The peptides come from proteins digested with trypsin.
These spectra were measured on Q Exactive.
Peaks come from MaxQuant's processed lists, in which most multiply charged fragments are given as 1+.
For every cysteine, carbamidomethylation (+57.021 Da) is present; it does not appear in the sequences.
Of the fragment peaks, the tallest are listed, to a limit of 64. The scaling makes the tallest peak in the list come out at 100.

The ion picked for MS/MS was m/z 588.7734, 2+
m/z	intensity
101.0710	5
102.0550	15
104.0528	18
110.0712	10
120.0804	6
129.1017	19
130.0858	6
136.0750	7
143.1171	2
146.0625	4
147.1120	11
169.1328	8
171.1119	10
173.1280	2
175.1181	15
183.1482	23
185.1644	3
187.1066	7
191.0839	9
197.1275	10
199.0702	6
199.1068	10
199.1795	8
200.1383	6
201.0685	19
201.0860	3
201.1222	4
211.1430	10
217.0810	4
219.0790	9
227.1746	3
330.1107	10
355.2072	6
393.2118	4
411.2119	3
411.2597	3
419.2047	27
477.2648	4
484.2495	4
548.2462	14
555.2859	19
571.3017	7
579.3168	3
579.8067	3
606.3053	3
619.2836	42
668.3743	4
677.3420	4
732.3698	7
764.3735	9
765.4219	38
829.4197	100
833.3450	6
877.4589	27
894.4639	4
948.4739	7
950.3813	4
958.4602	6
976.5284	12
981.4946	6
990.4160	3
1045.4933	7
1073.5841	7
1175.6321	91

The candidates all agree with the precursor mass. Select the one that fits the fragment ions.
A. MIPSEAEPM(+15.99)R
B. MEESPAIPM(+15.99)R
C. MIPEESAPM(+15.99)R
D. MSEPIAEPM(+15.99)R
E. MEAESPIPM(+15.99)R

D, that is, MSEPIAEPM(+15.99)R. Matches (b and y ions) = 5 for A, 3 for B, 3 for C, 9 for D and 3 for E.

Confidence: 99%
Explained peaks:
- 829.4197: y7
- 619.2836: y5
- 765.4219: y7-CH4SO
- 419.2047: y3
- 201.0685: b2-H2O
- 555.2859: y5-CH4SO
- 104.0528: imm(M)
- 175.1181: y1
- 102.0550: imm(E)
- 548.2462: y4
- 330.1107: b3-H2O
- 191.0839: a2
- 219.0790: b2
- 1045.4933: y9
- 732.3698: y6
- 981.4946: y9-CH4SO
- 958.4602: y8
- 355.2072: y3-CH4SO
- 894.4639: y8-CH4SO
- 668.3743: y6-CH4SO
- 484.2495: y4-CH4SO